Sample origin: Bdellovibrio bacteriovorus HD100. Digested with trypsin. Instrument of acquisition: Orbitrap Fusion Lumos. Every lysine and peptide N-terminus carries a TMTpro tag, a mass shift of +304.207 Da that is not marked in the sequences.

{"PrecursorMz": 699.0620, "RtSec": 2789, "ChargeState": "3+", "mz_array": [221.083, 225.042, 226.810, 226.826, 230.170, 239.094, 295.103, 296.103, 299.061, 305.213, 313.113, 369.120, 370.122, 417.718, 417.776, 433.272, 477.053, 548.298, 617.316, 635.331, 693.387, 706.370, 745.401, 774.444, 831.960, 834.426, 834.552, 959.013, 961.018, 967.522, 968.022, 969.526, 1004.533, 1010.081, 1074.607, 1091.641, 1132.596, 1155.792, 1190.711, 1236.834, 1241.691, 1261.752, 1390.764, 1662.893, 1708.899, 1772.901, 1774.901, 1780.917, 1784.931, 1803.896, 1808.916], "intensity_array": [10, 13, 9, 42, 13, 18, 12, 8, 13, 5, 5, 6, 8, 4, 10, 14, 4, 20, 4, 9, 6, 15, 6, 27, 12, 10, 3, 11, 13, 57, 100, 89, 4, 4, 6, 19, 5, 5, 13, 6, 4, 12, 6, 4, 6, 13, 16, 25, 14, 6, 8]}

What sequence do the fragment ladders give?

For precursor m/z 699.0620 and charge 3+: neutral mass 2094.164 Da.

With water plus a proton (19.018) as the starting point, the y ladder from the C-terminus reads:
y(n) 834.552: +815.534 = an unresolved gap
y(n) 1091.641: +257.089 = possibly E + Q (order not shown)
y(n) 1190.711: +99.070 = V
y(n) 1261.752: +71.041 = A
y(n) 1662.893: +401.141 = an unresolved gap
What is left from the last y ion to MH+: 432.28 = Q with the terminal +304.21

Take a proton (1.007) as the start and read the b series from the N-terminus:
b1 433.272: +432.265 = Q with the terminal +304.21
b2 548.298: +115.026 = D
b3 635.331: +87.033 = S
b4 706.370: +71.039 = A
b5 834.426: +128.056 = Q
b7 1004.533: +170.107 = possibly A + V, or G + L/I (order not shown)
b8 1132.596: +128.063 = Q

Joining the ladders at b 1132.596 and y 834.552: 129.03 = E

Together the steps give QDSAQAVQE<gap 815.534>, with each open stretch written as its mass.

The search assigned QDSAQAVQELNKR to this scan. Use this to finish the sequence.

815.534 Da is LNK(+304.21)R, whose residues add up to 815.530.
The whole peptide comes to 2094.168 Da, against 2094.164 measured.

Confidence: high
Ion assignments:
whole tag 305.213
y4++ 417.776
b1 433.272
b2 548.298
b3-H2O 617.316
b3 635.331
precursor-NH3+++ 693.387
b4 706.370
y11++ 774.444
y12++ 831.960
b5 834.426
y4 834.552
b12++ 961.018
b7 1004.533
y6-NH3 1074.607
y6 1091.641
b8 1132.596
y7 1190.711
y8 1261.752
y12 1662.893